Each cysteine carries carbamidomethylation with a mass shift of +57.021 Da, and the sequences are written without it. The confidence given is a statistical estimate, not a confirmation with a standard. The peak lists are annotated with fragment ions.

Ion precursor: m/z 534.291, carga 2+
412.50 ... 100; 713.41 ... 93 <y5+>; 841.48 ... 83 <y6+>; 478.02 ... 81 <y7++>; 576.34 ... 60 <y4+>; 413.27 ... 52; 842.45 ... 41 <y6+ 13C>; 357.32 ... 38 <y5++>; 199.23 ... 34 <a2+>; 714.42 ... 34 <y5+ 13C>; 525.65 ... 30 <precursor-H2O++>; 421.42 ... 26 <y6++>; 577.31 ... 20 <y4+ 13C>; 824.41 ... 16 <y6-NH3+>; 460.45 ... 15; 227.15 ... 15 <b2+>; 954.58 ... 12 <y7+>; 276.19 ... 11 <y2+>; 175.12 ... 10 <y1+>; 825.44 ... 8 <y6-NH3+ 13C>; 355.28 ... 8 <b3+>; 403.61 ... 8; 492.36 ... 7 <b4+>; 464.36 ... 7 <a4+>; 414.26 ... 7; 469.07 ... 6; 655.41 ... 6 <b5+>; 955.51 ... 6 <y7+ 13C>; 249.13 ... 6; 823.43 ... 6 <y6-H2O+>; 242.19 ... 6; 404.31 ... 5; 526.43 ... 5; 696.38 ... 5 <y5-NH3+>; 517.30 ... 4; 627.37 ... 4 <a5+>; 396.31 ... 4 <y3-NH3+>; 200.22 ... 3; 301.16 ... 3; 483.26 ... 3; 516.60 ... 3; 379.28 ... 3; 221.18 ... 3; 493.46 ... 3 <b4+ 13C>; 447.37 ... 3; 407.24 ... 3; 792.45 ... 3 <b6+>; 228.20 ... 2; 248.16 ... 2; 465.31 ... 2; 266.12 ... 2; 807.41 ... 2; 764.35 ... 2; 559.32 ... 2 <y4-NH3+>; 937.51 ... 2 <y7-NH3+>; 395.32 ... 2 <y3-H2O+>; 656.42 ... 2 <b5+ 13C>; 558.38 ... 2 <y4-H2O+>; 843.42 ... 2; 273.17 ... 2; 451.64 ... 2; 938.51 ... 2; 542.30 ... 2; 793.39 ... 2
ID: ILQHYHTR - very strong, 99%
Formula: C48H74N16O12
Calculated monoisotopic mass: 1066.5672 Da
Cleavages seen: 7 of 7
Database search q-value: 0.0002

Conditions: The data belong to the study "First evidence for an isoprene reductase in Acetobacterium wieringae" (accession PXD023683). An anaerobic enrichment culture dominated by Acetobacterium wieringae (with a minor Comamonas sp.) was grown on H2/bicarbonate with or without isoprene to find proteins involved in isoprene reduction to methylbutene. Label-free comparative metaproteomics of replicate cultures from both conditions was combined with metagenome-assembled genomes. Cleavage enzyme: trypsin. Setup: Orbitrap Fusion Lumos, HCD. Fragment masses are of low resolution, good to about 0.5 m/z.